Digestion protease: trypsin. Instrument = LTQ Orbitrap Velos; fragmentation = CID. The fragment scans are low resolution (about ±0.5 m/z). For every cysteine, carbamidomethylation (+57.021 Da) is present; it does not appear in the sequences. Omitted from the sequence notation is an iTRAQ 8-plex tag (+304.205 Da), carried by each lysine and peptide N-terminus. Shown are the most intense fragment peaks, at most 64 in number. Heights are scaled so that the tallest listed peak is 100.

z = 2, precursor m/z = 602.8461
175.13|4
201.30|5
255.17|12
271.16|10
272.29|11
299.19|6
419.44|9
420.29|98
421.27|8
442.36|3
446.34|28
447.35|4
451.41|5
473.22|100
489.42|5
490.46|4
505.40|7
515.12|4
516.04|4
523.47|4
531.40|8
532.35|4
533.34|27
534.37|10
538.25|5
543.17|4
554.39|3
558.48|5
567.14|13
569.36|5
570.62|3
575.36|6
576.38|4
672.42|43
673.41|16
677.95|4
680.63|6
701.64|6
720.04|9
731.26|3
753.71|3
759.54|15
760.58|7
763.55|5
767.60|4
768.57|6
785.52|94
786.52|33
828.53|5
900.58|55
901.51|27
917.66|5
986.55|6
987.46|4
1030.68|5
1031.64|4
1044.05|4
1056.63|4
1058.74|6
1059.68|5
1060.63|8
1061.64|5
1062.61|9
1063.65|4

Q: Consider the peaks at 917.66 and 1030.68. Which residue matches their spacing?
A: The gap comes to 113.02. The residue that fits is leucine or isoleucine (L/I), residue mass 113.08.

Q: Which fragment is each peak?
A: y1 at 175.13 | y2-17 at 271.16 | b1 at 420.29 | b1 M+1 at 421.27 | y4 at 446.34 | y4 M+1 at 447.35 | a2 at 505.40 | b2 at 533.34 | b2 M+1 at 534.37 | y5 at 575.36 | y6 at 672.42 | y6 M+1 at 673.41 | b4 at 759.54 | b4 M+1 at 760.58 | y7-17 at 768.57 | y7 at 785.52 | y7 M+1 at 786.52 | b5-18 at 828.53 | b6 at 917.66 | b7 at 1030.68 | b7 M+1 at 1031.64

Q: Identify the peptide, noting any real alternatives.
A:
* DLPESALR (confidence 99%)

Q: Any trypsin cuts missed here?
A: The peptide contains none.

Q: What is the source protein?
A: Bifunctional purine biosynthesis protein ATIC (Atic, O35567, Rattus norvegicus), residues 409 to 416.